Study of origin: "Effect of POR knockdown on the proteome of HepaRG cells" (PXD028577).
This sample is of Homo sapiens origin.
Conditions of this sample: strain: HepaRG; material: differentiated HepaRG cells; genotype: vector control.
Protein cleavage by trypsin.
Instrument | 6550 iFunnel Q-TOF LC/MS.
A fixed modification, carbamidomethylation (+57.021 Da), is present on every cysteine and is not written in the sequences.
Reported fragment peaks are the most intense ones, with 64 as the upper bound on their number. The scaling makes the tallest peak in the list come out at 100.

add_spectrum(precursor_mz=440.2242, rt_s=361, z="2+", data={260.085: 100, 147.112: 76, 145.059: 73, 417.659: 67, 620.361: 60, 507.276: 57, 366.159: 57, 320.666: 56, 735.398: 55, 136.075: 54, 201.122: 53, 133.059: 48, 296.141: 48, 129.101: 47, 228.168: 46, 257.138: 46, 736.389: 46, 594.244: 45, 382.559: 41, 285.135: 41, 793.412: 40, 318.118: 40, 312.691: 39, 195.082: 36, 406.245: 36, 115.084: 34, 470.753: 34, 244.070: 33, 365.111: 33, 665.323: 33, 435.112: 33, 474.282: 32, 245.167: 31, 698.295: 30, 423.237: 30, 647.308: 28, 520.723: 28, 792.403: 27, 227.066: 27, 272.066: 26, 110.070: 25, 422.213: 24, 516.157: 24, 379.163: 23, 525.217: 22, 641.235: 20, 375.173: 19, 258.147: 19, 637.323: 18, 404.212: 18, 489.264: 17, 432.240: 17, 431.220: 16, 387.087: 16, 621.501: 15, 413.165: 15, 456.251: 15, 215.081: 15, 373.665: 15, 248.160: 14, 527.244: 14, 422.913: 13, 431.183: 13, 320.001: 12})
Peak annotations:
- 147.112: y1
- 248.160: y2
- 507.276: y5
- 620.361: y6
- 735.398: y7
- 792.403: y8
- 145.059: b2
- 260.085: b3
- 129.101: y1-H2O
- 489.264: y5-H2O
- 431.220: prec-H2O^2+
Peptide call: SGDLSTATK (99%)
Mods: none | Precursor mass error: -0.8 ppm | Matched intensity: 25% | Protein: Isoform 2 of Actin-binding LIM protein 3 (ABLIM3, O94929-2) | Position in protein: 339-347 | Taxon: Homo sapiens | Stretches of unproven order: S5-A7